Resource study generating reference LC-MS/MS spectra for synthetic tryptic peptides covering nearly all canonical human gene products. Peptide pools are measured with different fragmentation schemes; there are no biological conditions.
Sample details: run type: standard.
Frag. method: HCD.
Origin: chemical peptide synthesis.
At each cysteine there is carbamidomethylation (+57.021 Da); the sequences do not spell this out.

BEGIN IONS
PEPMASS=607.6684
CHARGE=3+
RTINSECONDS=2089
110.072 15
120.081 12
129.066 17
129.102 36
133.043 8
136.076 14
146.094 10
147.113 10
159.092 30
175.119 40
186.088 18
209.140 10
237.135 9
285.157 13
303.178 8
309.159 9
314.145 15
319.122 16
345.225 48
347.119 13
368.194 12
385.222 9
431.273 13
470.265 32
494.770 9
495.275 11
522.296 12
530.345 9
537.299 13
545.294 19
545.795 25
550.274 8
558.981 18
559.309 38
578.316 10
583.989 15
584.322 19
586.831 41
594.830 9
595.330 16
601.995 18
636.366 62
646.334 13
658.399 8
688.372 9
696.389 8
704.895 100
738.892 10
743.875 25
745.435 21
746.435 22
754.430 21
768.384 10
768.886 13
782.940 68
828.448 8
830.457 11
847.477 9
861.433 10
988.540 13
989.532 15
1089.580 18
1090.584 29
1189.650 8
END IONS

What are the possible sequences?
AGQGVHVVSRALWDVAR, 99%

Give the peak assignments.
mz,ion
704.895,y12^2
782.940,y14^2
636.366,y11^2
345.225,y3
586.831,y10^2
175.119,y1
159.092,imm W
754.430,y13^2
584.322,y16^3 isotope
601.995,p-NH3^3
186.088,internal-GQ
129.066,b2
110.072,imm H
314.145,b4
583.989,y16^3
646.334,y5
285.157,internal-QGV
537.299,y9^2
522.296,y14^3
830.457,y7
578.316,y10-NH3^2
209.140,internal-VH-CO
738.892,b14^2
237.135,internal-VH
696.389,y12-NH3^2
550.274,b6